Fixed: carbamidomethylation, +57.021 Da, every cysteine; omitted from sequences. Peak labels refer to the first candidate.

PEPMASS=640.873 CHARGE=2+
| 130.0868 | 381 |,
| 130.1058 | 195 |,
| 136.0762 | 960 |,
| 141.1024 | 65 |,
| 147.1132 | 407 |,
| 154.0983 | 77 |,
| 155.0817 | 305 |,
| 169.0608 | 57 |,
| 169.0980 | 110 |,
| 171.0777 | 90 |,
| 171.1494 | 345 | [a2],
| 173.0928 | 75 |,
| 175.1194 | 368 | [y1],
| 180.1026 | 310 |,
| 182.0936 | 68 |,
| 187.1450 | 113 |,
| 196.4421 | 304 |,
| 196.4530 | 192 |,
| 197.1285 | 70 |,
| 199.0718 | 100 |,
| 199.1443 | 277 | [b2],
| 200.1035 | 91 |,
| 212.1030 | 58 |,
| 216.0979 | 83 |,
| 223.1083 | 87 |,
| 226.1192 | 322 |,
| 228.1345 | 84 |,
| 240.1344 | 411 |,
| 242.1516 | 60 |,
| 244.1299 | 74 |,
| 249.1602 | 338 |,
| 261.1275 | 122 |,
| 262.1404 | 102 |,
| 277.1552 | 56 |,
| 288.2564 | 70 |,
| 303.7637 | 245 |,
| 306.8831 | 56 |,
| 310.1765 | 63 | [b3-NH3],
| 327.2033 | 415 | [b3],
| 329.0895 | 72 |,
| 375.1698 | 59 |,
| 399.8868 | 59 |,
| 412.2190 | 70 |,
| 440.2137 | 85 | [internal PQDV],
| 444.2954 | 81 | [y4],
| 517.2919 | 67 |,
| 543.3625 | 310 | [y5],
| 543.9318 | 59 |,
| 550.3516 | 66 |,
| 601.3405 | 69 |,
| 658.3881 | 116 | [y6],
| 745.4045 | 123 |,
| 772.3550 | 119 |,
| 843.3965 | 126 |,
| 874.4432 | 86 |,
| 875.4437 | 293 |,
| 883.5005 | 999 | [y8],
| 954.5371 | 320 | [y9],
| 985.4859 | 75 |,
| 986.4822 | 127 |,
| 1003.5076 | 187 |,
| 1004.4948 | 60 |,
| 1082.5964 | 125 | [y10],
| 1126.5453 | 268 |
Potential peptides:
#1 VVQAPQDVVVAR (high)
Modified residues: none | Share of listed intensity explained: 30% | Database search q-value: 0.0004 | Protein's organism: Equus caballus

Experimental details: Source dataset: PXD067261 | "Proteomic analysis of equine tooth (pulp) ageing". The biological material was derived from Equus caballus. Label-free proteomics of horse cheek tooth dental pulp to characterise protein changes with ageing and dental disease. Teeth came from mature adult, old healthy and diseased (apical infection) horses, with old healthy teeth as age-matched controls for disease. The digestion used trypsin. Mass spectrometer used: Q Exactive HF.